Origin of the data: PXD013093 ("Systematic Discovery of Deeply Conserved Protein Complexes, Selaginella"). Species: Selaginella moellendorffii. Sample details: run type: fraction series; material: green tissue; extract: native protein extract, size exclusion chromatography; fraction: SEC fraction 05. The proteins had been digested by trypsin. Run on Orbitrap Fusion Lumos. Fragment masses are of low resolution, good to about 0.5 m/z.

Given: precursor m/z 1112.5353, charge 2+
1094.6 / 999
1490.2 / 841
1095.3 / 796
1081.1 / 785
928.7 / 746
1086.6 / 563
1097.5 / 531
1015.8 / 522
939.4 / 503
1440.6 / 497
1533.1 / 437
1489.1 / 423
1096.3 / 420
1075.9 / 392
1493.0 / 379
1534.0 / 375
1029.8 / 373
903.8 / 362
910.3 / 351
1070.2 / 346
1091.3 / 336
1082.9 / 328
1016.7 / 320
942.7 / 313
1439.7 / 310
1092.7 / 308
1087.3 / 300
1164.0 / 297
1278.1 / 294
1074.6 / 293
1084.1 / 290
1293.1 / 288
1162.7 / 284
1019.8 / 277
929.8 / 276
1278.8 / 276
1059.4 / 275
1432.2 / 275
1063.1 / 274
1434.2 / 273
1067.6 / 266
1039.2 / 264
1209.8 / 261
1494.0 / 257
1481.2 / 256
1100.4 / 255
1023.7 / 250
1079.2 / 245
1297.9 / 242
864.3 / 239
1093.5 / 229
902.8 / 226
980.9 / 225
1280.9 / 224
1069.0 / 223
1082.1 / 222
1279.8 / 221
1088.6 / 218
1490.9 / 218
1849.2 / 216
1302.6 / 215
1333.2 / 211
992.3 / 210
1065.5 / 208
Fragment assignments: y(9) (928.7) | y(10) +S (1015.8) | y(11) +F (1162.7) | y(12) +D (1278.1) | y(14) +TN (1493.0) | b(11) (1209.8) | b(17) (1849.2) | y(10) M+1 (1016.7) | y(14) M+1 (1494.0)
Best match: LTDLM[+15.9949]AATNDFSPENVIGSGR (confidence 0.90)
Elemental formula: C93H150N26O35S
Bond coverage: 6 of 20
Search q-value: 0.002
Neutral mass: 2223.056 Da